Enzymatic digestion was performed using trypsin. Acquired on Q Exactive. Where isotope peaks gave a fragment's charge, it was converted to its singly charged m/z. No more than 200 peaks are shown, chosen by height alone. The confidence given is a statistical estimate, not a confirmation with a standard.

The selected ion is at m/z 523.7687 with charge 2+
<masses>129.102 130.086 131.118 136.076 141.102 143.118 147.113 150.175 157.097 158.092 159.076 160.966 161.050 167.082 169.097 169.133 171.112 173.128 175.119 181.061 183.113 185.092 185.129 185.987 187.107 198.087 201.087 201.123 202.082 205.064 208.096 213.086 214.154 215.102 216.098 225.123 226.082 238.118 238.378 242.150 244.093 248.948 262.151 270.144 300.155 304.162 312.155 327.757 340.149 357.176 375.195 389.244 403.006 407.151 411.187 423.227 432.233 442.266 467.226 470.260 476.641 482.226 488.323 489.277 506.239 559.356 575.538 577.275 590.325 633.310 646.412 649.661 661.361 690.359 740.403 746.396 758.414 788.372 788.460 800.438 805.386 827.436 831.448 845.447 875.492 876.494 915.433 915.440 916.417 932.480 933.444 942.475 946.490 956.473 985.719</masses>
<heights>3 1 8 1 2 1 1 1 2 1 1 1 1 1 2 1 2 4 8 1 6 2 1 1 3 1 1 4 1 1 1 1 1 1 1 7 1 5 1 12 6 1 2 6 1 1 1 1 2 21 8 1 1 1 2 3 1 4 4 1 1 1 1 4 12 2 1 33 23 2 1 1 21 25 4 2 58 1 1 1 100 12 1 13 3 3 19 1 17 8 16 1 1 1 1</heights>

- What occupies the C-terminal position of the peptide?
  Arginine, i.e. R.

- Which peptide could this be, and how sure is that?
  IQDIAMAER (confidence 99%)

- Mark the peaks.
  - y1, 175.119
- y2, 304.162
- y3, 375.195
- y4, 506.239
- y5, 577.275
- y6, 690.359
- y7, 805.386
- y8, 933.444
- y8++, 467.226
- b2, 242.150
- b3, 357.176
- b4, 470.260
- y1-NH3, 158.092
- y8-H2O, 915.433
- y8-NH3, 916.417
- b2-NH3, 225.123
- b3-NH3, 340.149
- a2, 214.154
- a4, 442.266
- internal-IA, 185.129
- internal-AE, 201.087
- internal-QD-CO, 216.098
- internal-QD, 244.093
- internal-DIA, 300.155

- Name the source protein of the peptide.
  Ribonuclease III domain-containing protein RNC1, chloroplastic (RNC1, Q9SZV0), residues 431 to 439 (not unique: other genes encoding it, 2).

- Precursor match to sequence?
  The computed m/z is 523.7686; the error is therefore +0.2 ppm.